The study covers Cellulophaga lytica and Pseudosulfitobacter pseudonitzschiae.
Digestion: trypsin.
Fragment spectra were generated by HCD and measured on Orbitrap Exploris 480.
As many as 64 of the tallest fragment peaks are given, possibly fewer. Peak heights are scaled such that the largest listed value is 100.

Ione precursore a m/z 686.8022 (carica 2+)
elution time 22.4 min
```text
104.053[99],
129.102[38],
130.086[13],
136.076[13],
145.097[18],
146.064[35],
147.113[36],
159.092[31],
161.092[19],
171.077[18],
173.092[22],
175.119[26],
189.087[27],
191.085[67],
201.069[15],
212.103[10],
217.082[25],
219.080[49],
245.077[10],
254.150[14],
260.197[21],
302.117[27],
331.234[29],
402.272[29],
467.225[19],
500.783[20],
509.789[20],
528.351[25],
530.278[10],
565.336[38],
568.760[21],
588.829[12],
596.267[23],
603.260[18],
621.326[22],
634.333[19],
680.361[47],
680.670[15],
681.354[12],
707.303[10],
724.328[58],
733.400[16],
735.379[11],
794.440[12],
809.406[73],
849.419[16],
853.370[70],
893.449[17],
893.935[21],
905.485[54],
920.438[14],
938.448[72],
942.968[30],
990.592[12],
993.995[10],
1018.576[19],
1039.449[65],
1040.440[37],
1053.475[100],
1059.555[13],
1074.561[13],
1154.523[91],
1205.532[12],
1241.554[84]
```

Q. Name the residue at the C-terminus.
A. That is lysine (K).

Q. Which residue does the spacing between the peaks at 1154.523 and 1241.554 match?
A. For a gap of 87.031, the match is serine (S), with residue mass 87.032.

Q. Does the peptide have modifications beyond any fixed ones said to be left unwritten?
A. Modifications to report: none.

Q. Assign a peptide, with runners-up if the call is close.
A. MSTDEEDYAALK (confidence 99%)

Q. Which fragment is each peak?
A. {"y9": 1053.475, "M immonium": 104.053, "y10": 1154.523, "y11": 1241.554, "y7": 809.406, "y8": 938.448, "a2": 191.085, "b2": 219.080, "y6": 680.361, "y1-H2O": 129.102, "y5": 565.336, "y1": 147.113, "y3": 331.234, "y4": 402.272, "b3-H2O": 302.117, "internal-ST": 189.087, "internal-TD": 217.082, "y2": 260.197, "y10-H2O++": 568.760, "internal-ST-CO": 161.092, "internal-ST-H2O": 171.077, "b2-H2O": 201.069, "y8-H2O": 920.438, "y1-NH3": 130.086, "Y immonium": 136.076, "internal-DE": 245.077}

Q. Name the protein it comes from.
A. TPR domain protein (Celly_0800, F0RCF5, Cellulophaga lytica), residues 131 to 142.

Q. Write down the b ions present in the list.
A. b2.

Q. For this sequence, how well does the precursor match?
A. Computed m/z 686.8005, giving +2.5 ppm error.

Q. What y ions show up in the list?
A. y1, y2, y3, y4, y5, y6, y7, y8, y9, y10 and y11.